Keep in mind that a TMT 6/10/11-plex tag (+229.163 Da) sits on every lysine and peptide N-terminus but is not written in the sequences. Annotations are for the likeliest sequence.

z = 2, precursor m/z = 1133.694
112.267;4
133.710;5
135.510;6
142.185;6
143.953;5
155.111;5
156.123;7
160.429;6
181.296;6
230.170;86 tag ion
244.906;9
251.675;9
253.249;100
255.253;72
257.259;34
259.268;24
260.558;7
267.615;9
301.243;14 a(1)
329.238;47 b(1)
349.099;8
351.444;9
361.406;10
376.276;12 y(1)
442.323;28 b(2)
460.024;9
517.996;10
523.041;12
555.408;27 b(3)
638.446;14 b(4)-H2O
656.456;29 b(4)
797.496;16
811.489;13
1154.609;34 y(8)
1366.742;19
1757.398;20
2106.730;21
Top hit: VILTVKPQYGFGEK (confidence 0.90)
Modifications: only the fixed ones | Chemical formula: C99[13C]12H179N20[15N]3O26 | Intensity explained: 39% | Bond coverage: 6 of 13 | Protein: peptidylprolyl isomerase (KIW84_046116, A0A9D4XQM5) | Protein positions: 223-236 | Protein's organism: Pisum sativum

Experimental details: Sample from Lathyrus oleraceus subsp. oleraceus. The proteins had been digested by trypsin. Acquired on Q Exactive.